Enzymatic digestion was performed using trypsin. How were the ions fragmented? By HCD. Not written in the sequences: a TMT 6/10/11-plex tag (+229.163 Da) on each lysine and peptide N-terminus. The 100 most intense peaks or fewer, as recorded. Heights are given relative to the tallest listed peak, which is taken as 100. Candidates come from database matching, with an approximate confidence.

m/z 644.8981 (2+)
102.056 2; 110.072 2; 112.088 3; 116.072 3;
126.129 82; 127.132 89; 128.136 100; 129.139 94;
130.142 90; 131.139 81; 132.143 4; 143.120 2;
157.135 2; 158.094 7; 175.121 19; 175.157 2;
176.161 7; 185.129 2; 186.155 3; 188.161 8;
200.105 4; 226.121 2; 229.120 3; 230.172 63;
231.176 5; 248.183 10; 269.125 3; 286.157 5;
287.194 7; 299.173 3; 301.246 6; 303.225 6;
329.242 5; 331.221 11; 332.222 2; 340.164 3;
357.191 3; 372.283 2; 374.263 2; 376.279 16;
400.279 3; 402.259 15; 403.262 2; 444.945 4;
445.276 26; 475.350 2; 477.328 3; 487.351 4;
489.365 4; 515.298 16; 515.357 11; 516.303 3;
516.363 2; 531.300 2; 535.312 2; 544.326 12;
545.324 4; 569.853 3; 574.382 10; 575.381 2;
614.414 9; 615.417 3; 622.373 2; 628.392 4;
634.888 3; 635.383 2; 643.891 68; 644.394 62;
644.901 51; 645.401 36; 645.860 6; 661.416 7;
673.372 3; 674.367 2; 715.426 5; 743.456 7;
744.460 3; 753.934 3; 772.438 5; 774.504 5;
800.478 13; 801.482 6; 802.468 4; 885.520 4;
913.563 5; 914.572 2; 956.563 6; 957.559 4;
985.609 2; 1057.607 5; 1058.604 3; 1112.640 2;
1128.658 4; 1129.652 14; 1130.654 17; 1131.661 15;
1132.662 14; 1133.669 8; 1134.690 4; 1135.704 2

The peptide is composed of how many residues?
Peptide length = 8 residues.

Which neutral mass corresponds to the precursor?
Computed: 1287.782 Da. Method: (m/z − 1.00728) × 2.

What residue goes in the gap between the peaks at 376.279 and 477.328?
Between the peaks lies a gap of 101.049, matching threonine (T), for which the residue mass is 101.048.

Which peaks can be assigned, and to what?
376.279 [y1], 477.328 [y2], 574.382 [y3], 661.416 [y4], 774.504 [y5], 287.194 [b1], 400.279 [b2], 628.392 [b4], 715.426 [b5], 372.283 [a2], 644.901 [prec++], 230.172 [whole tag], 126.129 [reporter ion], 127.132 [reporter ion], 128.136 [reporter ion], 129.139 [reporter ion], 130.142 [reporter ion], 131.139 [reporter ion], 132.143 [reporter ion M+1], 231.176 [whole tag M+1], 575.381 [y3 M+1], 645.401 [prec++ M+1]

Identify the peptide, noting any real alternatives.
{"GLDLSPTK": 0.90}

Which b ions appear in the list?
b1, b2, b4 and b5.

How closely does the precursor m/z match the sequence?
Calculation gives m/z 644.8975, hence an error of +1.0 ppm.